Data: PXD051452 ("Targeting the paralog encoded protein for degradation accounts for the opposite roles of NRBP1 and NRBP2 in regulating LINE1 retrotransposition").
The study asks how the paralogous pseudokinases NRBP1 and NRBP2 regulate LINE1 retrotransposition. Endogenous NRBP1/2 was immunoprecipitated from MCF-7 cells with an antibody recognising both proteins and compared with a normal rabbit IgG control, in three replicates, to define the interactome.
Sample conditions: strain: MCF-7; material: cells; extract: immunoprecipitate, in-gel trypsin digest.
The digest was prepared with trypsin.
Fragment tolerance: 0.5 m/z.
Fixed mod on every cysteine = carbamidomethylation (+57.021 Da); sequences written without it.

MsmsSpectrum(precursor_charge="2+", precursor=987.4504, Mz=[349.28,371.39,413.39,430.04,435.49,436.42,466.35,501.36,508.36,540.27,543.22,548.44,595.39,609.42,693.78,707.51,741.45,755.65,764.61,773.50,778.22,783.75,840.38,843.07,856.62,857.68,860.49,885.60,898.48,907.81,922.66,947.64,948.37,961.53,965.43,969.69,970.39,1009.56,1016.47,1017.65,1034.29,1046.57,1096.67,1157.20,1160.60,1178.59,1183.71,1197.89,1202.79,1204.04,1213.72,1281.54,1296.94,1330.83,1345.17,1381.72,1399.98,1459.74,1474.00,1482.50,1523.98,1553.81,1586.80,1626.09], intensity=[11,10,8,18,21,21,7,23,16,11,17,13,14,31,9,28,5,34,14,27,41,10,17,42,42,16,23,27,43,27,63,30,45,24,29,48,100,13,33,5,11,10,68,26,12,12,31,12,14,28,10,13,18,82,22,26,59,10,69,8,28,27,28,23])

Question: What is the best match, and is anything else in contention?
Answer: SENGLEFTSSGSANTE[+14.0157]TTK
Posterior probability: 0.85

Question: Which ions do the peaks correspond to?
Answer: 1474.00 is y_14; 1096.67 is y_11; 922.66 is y_9; 965.43 is b_9; 1586.80 is y_15; 707.51 is y_6; 1381.72 is b_14; 860.49 is b_8-H2O; 501.36 is b_5; 1009.56 is y_10; 1178.59 is b_12-H2O; 1197.89 is y_12; 349.28 is y_3; 371.39 is b_4-NH3

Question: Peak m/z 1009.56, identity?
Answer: m/z 1009.56 = y_10; the last 10 residues (SGSANTETTK), charge 1+.

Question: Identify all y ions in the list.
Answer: y3, y6, y9, y10, y11, y12, y14 and y15.

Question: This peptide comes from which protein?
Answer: Non-selective voltage-gated ion channel VDAC1 (VDAC1, P21796), residues 35 to 53.

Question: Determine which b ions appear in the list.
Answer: b5, b9 and b14.